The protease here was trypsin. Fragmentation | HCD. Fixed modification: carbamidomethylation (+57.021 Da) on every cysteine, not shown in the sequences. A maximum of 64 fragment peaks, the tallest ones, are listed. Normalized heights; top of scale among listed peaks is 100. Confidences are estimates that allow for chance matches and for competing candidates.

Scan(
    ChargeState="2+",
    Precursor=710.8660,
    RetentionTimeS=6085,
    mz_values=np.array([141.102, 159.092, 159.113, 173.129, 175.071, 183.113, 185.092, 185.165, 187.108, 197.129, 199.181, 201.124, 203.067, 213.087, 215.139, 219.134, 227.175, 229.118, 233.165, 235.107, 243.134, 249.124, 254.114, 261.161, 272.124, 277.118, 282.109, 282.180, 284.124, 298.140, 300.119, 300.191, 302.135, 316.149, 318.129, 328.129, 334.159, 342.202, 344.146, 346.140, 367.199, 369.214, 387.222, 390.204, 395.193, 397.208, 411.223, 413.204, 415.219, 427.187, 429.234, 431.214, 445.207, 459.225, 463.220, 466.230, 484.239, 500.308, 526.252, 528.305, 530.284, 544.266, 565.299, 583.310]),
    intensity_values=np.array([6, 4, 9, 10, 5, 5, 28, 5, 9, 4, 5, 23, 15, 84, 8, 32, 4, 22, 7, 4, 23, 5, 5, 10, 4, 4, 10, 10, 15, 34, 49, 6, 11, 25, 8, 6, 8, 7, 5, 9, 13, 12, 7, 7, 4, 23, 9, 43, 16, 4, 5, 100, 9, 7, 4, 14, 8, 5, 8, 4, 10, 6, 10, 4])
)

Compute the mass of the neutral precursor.
From (m/z − 1.00728) × 2 we get 1419.717 Da.

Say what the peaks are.
431.21 → y4+
300.12 → internal PDS
413.20 → y4-H2O+
298.14 → b3-H2O+
219.13 → y2+
316.15 → b3+
201.12 → a2+
397.21 → b4-H2O+
229.12 → b2+
415.22 → b4+
284.12 → internal DSV-H2O
302.14 → internal DSV
530.28 → y5+
282.11 → internal PDS-H2O
282.18 → internal SVI-H2O
334.16 → y3+
390.20 → internal IEF
387.22 → a4+
342.20 → internal VIE
300.19 → internal SVI
429.23 → internal SVIE
500.31 → a5+
528.31 → b5+
463.22 → internal EFSV

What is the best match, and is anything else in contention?
LDSVIEFSVPDSL (0.99)

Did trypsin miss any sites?
No site was missed.

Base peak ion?
The ion y4+ gives the peak at m/z 431.214; it corresponds to the last 4 residues (PDSL), charge 1+.